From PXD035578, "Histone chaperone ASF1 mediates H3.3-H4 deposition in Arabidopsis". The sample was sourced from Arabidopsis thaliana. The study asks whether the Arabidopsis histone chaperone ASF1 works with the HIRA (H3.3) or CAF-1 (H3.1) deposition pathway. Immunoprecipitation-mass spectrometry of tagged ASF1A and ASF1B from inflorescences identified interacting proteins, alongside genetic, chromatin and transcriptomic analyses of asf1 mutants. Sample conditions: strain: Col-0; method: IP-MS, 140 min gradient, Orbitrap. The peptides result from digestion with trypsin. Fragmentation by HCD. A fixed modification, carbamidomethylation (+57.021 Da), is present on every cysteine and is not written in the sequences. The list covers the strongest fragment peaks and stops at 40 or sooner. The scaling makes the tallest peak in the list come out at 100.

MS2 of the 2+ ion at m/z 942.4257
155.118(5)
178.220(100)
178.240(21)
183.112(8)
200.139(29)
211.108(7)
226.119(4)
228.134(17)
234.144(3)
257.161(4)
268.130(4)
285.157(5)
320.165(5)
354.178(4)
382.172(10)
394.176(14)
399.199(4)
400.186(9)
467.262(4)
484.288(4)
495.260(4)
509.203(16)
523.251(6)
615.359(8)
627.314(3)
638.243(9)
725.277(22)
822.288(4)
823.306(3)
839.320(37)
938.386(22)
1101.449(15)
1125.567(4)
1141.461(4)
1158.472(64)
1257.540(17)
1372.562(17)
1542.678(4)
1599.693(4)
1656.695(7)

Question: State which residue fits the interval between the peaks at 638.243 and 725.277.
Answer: Observed 87.034, residue mass 87.032, matched to serine (S).

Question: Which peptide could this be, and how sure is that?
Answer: NLGGGLDVGYVNSEDCSK (confidence 99%)

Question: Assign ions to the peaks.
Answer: a2+ (200.139); b2-NH3+ (211.108); b2+ (228.134); y2+ (234.144); a3+ (257.161); b3-NH3+ (268.130); b3+ (285.157); b5-NH3+ (382.172); y3+ (394.176); b5+ (399.199); b6-NH3+ (495.260); y4+ (509.203); b7+ (627.314); y5+ (638.243); y6+ (725.277); y7-NH3+ (822.288); y7+ (839.320); y8+ (938.386); y9+ (1101.449); y10-NH3+ (1141.461); y10+ (1158.472); y11+ (1257.540); y12+ (1372.562); y14+ (1542.678); y15+ (1599.693); y16+ (1656.695)